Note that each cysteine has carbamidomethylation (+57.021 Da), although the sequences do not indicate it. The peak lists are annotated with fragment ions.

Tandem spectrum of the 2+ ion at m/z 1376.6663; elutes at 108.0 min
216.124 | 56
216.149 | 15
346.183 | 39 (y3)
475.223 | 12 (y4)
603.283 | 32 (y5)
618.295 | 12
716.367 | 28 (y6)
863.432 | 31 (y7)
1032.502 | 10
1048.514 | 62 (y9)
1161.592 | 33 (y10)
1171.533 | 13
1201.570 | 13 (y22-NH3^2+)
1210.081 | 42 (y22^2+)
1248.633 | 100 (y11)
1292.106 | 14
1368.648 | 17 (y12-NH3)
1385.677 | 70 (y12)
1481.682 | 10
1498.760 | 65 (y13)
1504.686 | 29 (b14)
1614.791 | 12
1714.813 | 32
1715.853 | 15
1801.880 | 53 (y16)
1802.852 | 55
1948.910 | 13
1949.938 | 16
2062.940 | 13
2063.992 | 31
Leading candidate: GIYPTSANFSTDLHSLGQFIQEGNR
Estimated confidence: high
Theoretical neutral mass: 2751.3253 Da
Explained intensity: 66%
Backbone bonds with an ion: 12 of 24
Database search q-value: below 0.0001
Protein's organism: Streptococcus mutans

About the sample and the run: The sample was sourced from Streptococcus mutans serotype C. Protease: trypsin. The measurements were made on Q Exactive HF.